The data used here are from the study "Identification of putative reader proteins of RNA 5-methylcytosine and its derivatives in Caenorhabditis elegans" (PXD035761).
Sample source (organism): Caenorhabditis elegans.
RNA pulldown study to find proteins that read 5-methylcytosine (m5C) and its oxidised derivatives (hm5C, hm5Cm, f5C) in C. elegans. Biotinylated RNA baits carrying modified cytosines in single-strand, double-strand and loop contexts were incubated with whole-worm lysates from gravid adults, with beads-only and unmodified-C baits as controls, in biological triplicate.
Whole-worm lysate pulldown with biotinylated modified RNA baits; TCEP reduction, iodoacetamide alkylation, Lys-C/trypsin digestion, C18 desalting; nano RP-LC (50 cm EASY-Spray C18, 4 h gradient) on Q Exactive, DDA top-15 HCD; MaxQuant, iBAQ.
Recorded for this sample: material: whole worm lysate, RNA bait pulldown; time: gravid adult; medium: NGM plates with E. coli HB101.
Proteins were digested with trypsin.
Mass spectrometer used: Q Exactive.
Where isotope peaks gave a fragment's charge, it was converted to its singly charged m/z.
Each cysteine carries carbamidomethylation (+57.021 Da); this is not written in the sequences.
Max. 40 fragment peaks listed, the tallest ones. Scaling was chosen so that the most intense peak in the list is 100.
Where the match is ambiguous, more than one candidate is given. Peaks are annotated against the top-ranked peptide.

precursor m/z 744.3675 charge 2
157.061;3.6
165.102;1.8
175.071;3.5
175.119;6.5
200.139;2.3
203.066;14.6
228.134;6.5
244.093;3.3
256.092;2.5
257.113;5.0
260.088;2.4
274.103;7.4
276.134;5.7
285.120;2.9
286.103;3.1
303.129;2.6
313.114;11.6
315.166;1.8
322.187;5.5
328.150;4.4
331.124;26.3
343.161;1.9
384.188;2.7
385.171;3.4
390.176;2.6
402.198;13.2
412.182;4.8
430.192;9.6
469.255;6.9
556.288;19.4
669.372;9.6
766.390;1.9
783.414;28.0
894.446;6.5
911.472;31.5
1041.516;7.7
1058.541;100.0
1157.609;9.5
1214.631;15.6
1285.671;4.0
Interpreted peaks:
175.119,y1
322.187,y2
469.255,y3
556.288,y4
669.372,y5
783.414,y6
911.472,y7
1058.541,y8
1157.609,y9
1214.631,y10
1285.671,y11
203.066,b2
274.103,b3
331.124,b4
430.192,b5
766.390,y6-NH3
894.446,y7-NH3
1041.516,y8-NH3
256.092,b3-H2O
313.114,b4-H2O
412.182,b5-H2O
175.071,a2
303.129,a4
402.198,a5
200.139,internal-NL-CO
228.134,internal-NL
244.093,internal-DAG
276.134,internal-FQ
315.166,internal-NLS
343.161,internal-DAGV
390.176,internal-FQN
Ranked matches: {"SDAGVFQNLSFFR": "99%"}
Mods: none; Formula: C68H98N18O20; Calculated monoisotopic mass: 1486.7205 Da; Mass error: -0.0 ppm; Intensity explained: 93%; Bonds covered: 11 of 12; Protein: Methylcrotonoyl-CoA carboxylase subunit alpha, mitochondrial (mccc-1, O45430); Measured neutral mass: 1486.720 Da; Residues whose order the peaks leave open: S1-D2